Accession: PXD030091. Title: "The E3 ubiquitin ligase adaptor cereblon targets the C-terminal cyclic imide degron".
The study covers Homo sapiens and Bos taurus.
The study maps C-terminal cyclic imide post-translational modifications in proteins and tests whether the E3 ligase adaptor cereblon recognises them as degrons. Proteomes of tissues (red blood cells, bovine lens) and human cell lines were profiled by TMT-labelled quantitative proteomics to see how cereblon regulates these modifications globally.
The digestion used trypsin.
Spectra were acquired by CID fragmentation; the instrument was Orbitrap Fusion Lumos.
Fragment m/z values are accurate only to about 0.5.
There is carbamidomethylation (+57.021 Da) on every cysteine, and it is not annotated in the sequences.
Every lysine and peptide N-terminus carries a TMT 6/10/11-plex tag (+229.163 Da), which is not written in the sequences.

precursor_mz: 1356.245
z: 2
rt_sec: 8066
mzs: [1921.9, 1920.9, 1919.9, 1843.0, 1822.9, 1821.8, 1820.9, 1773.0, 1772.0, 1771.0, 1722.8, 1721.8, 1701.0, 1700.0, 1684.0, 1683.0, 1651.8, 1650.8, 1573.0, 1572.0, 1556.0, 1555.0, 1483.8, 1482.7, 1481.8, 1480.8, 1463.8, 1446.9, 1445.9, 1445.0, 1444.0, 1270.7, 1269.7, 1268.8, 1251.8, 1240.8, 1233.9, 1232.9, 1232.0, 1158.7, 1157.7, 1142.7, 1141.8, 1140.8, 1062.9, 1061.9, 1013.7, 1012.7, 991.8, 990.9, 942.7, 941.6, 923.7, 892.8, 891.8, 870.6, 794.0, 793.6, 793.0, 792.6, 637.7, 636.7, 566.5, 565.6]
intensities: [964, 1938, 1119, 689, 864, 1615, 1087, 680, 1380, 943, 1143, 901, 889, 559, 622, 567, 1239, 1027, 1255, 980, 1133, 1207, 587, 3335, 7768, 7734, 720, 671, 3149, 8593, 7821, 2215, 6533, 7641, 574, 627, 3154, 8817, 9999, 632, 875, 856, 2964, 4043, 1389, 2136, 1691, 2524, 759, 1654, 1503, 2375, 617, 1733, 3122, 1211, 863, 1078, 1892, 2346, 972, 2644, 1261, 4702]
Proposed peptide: YGDFGTAAQQPDGLAVVGVFLK
Conf.: 99%
Not ruled out: none found
Formula: C120[13C]8H197N27[15N]2O35
Theoretical neutral mass: 2710.4736 Da
Bonds covered: 12 of 21
Source protein: Carbonic anhydrase 2 (CA2, P00921)
Protein positions: 127-148
Organism: Bos taurus
Observed mass: 2710.475 Da
Identified fragments: y10 1232.0 | y10 isotope 1232.9 | y12 isotope 1445.0 | y12 1444.0 | b12 isotope 1481.8 | b12 1480.8 | b10 1268.8 | b10 isotope 1269.7 | b3 565.6 | b9 1140.8 | y6 891.8 | b9 isotope 1141.8 | y3 636.7 | b8 1012.7 | b7 941.6 | y5 792.6 | y8 1061.9 | y6 isotope 892.8 | b8 isotope 1013.7 | y7 990.9 | b7 isotope 942.7 | y8 isotope 1062.9 | b3 isotope 566.5 | b14 isotope 1651.8 | b6 870.6 | b14 1650.8 | y13 1572.0 | y3 isotope 637.7 | y7 isotope 991.8 | b12-NH3 1463.8 | a10 1240.8 | y14-NH3 isotope 1684.0 | b7-H2O 923.7 | b10-NH3 1251.8 | y14-NH3 1683.0